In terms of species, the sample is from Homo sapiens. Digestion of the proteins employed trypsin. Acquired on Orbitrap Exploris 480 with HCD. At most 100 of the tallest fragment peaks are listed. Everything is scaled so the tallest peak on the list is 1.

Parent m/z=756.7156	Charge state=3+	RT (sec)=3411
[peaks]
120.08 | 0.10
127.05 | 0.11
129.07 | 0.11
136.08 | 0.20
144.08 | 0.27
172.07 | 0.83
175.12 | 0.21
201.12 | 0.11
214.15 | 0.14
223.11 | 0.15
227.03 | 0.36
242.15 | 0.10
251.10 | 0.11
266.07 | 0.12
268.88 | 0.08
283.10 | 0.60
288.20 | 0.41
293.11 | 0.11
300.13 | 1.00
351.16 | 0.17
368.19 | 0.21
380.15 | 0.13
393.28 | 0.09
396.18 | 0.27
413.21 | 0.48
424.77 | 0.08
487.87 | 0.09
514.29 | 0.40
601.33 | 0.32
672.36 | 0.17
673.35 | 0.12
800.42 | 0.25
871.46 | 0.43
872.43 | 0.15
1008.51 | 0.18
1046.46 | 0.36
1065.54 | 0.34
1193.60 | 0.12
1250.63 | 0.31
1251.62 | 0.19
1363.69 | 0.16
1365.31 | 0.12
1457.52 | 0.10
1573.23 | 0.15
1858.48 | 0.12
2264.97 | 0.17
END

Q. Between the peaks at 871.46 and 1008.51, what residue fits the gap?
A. Taking the difference yields 137.05, in agreement with histidine (H), residue mass 137.06.

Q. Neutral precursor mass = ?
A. Evaluating 3 × (m/z − 1.00728) gives 2267.125 Da.

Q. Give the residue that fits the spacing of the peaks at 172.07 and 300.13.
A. Here the gap is 128.06, a match for glutamine (Q) with its residue mass of 128.06.

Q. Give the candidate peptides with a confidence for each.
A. [+43.0058]-QQLLSYELGQGHAQASPEIR
Match confidence: fairly confident, 90%
Lower-ranked matches: n/a

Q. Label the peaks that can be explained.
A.
- Y immonium, 136.08
- a1+, 144.08
- b1+, 172.07
- y1+, 175.12
- int. LS, 201.12
- int. QL-CO, 214.15
- int. SY-CO, 223.11
- int. QL, 242.15
- int. SY, 251.10
- b2-NH3+, 283.10
- y2+, 288.20
- int. YE, 293.11
- b2+, 300.13
- b3-NH3+, 396.18
- b3+, 413.21
- y4+, 514.29
- y5+, 601.33
- y6+, 672.36
- y13-H2O++, 673.35
- y7+, 800.42
- y8+, 871.46
- y9+, 1008.51
- y10+, 1065.54
- y11+, 1193.60
- y12+, 1250.63
- y13+, 1363.69

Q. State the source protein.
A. SWI/SNF-related matrix-associated actin-dependent regulator of chromatin subfamily A-like protein 1 (SMARCAL1, Q9NZC9), residues 136 to 155.